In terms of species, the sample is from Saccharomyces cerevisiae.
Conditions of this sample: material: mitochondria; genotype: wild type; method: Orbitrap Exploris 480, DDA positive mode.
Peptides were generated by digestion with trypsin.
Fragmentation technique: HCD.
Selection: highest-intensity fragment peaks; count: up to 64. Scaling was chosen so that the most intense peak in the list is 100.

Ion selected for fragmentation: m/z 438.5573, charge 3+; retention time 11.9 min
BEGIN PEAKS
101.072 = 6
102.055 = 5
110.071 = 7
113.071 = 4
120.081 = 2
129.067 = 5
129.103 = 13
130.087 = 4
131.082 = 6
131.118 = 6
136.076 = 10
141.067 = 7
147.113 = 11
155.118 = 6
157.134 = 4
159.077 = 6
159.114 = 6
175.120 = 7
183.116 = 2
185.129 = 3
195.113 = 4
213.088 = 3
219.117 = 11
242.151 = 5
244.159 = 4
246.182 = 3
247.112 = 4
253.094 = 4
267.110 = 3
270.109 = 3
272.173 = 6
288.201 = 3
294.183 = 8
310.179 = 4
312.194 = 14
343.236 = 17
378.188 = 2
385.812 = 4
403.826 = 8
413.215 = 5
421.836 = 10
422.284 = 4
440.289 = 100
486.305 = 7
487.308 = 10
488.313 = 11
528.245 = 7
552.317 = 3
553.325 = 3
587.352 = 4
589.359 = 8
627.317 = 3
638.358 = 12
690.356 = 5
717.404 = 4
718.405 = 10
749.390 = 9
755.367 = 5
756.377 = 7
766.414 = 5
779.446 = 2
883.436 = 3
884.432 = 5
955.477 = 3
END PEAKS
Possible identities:
#1 M[Oxidation]VLAGAGAVDHEK (0.90)
Formula: C55H92N16O19S
Calculated monoisotopic mass: 1312.6445 Da
Intensity explained: 18%
Backbone bonds with an ion: 7 of 12
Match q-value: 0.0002
Protein's organism: Saccharomyces cerevisiae
Stretches of unproven order: M1-V2, L3-A4, G5-A6, G7-A8, H11-E12
Ions assigned:
102.055,imm. E
110.071,imm. H
129.103,y(1)-18
130.087,y(1)-17
147.113,y(1)
183.116,b(2)-64
219.117,a(2)
247.112,b(2)
378.188,y(7)(2+)
413.215,y(3)
528.245,y(4)
552.317,b(7)-64
627.317,y(5)
755.367,y(7)
883.436,y(9)